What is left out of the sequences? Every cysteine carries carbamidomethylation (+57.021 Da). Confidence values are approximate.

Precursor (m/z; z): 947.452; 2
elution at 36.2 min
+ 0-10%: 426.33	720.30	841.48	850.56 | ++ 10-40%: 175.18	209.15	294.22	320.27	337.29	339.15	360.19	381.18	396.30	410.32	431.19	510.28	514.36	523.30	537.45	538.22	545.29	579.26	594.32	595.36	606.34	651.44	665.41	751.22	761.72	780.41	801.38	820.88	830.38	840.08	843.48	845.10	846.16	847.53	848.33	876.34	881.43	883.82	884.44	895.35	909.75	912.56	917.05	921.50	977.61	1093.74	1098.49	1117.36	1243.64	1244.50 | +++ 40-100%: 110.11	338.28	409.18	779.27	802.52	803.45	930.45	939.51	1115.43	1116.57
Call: SLHAQNQPTDHAYAGQR [near certain, 99%]
Formula: C79H120N28O27
Intensity explained: 48%
Bond coverage: 14 of 16
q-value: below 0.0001
Neutral mass: 1892.889 Da
Order not fixed by the main ion series: S1-L2, G15-Q16
Peaks accounted for:
| m/z | ion |
|---|---|
| 175.18 | y1+ |
| 360.19 | y3+ |
| 431.19 | y4+ |
| 594.32 | y5+ |
| 665.41 | y6+ |
| 802.52 | y7+ |
| 1115.43 | y10+ |
| 1243.64 | y11+ |
| 847.53 | y15++ |
| 338.28 | b3+ |
| 409.18 | b4+ |
| 537.45 | b5+ |
| 651.44 | b6+ |
| 779.27 | b7+ |
| 876.34 | b8+ |
| 977.61 | b9+ |
| 1098.49 | y10-NH3+ |
| 320.27 | b3-H2O+ |
| 381.18 | a4+ |
| 110.11 | imm H |
| 410.32 | b4+ isotope |
| 595.36 | y5+ isotope |
| 780.41 | b7+ isotope |

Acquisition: The sample comes from Salmonella phage SPN3US. Sample details: material: cells; medium: M9CA medium with glucose. Cleaved with trypsin. The spectra were recorded on Orbitrap Fusion Lumos. The fragment scans are low resolution (about ±0.5 m/z).